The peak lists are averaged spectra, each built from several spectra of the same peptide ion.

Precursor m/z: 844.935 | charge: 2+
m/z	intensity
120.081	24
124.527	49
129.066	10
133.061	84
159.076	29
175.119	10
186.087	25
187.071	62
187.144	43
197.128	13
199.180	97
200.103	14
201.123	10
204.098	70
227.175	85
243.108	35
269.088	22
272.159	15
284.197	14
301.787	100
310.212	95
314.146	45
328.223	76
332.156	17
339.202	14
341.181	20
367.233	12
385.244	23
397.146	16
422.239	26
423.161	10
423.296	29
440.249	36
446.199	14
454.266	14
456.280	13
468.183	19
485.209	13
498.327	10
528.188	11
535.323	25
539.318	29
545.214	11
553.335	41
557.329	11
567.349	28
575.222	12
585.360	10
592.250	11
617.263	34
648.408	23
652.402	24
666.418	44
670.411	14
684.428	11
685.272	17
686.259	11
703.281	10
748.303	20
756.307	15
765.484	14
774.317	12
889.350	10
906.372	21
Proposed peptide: IITIGSVVGTMGNGGQAN
Assignment confidence: 0.99
Formula: C70H121N21O25S
Calculated mass: 1687.8563 Da
Matched intensity: 57%
Stretches of unproven order: I4-G5, G9-T10, G12-N13
What each peak is:
- 133.061: y1
- 159.076: int. GT
- 186.087: y2-H2O
- 187.071: y2-NH3
- 199.180: a2
- 200.103: int. QA
- 204.098: y2
- 227.175: b2
- 243.108: int. GGQ
- 272.159: int. TIG
- 310.212: b3-H2O
- 314.146: y3-H2O
- 328.223: b3
- 332.156: y3
- 385.244: int. ITIG
- 423.296: b4-H2O
- 446.199: y5
- 498.327: b5
- 567.349: b6-H2O
- 585.360: b6
- 617.263: y7
- 666.418: b7-H2O
- 684.428: b7
- 748.303: y8
- 765.484: b8-H2O
- 889.350: y10-NH3
- 906.372: y10

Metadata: Taxonomy: Escherichia coli. Peptide fragmentation: HCD.